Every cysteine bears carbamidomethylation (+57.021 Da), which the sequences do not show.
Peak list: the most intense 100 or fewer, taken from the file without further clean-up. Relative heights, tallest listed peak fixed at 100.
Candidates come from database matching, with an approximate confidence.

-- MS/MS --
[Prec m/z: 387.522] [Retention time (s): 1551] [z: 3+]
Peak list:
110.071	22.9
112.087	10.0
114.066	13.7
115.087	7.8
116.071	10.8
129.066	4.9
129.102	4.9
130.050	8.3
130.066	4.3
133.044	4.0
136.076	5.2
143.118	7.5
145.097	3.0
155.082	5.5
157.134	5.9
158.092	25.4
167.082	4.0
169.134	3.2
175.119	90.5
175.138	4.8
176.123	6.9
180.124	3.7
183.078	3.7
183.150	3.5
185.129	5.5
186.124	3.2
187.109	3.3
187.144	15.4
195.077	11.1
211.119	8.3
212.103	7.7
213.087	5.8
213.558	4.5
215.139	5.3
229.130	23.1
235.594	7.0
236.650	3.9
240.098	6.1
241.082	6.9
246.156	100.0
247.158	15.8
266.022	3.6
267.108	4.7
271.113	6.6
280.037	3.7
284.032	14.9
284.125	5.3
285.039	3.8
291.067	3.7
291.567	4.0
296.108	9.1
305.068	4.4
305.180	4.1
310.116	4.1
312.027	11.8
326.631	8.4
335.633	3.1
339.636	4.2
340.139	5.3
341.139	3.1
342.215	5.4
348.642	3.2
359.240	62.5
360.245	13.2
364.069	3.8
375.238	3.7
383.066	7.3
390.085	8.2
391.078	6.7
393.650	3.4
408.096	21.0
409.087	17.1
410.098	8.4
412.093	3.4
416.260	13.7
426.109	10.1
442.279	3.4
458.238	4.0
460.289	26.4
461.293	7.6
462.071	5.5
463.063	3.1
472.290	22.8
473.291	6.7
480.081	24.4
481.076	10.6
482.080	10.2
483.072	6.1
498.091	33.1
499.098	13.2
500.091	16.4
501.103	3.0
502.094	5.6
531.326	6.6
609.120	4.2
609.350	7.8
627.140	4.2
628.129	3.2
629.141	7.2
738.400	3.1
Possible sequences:
1. VCYEHPISR - 99%
Molecular formula: C50H77N15O15S; Calculated mass: 1159.5444 Da; Explained intensity: 21%; Backbone bonds with an ion: 5 of 8; From protein: Carbonic anhydrase 2 (CA2, P00919); Protein's organism: Oryctolagus cuniculus; Neutral mass: 1159.544 Da; Order not shown by the fragments: V1-Y3, I7-S8
Assigned peaks: 175.119 (y1+); 158.092 (y1-NH3+); 110.071 (immonium H); 472.290 (y4+); 112.087 (immonium R-NH3); 609.350 (y5+); 176.123 (y1+ isotope); 473.291 (y4+ isotope); 136.076 (immonium Y); 305.180 (y5++); 133.044 (immonium C(cam)); 236.650 (y4++); 375.238 (y3+); 738.400 (y6+)

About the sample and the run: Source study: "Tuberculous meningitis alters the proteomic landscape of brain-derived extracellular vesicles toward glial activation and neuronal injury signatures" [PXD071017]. Species sampled: Oryctolagus cuniculus. Experimental condition: material: brain-derived extracellular vesicles. Protein digestion was performed with trypsin. Instrument used: Orbitrap Exploris 240.